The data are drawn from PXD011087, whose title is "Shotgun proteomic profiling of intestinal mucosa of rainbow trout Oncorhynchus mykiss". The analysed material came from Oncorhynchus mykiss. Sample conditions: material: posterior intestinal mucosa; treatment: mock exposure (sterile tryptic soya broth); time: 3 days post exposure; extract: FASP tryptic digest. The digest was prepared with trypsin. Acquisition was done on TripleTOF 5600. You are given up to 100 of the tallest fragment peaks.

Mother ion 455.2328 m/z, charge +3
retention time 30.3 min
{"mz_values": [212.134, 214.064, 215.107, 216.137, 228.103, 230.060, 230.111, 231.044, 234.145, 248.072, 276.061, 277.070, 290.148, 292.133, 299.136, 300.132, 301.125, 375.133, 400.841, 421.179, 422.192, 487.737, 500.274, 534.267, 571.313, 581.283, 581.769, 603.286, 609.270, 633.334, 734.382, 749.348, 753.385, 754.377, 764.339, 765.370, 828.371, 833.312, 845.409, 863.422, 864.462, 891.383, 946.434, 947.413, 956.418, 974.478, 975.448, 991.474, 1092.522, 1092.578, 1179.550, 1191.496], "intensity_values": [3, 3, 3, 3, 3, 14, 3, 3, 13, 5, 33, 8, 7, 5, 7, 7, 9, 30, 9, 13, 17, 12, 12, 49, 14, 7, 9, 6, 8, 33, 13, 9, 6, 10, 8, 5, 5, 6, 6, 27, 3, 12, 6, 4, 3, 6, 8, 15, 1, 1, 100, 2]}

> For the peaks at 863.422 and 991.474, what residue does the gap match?
Observed difference: 128.052. Matching residue: glutamine (Q). Residue mass: 128.059.

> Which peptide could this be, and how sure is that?
AISTQEYSHISK
Conf.: almost certain

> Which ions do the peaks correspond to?
y2-18 216.137, y2 234.145, y8-17(2+) 487.737, y5 571.313, y10-18(2+) 581.283, y10-17(2+) 581.769, y6 734.382, y7-18 845.409, y7 863.422, y8 991.474, y9 1092.522, y10 1179.550

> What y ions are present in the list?
y2, y5, y6, y7, y8, y9 and y10.

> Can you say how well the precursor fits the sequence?
Theoretical m/z 455.2333; mass error -1.0 ppm.

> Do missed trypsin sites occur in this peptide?
None present.

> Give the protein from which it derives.
Periostin (GSONMT00047892001, A0A060XLX2), residues 110 to 121; it is shared, with other genes numbering 2.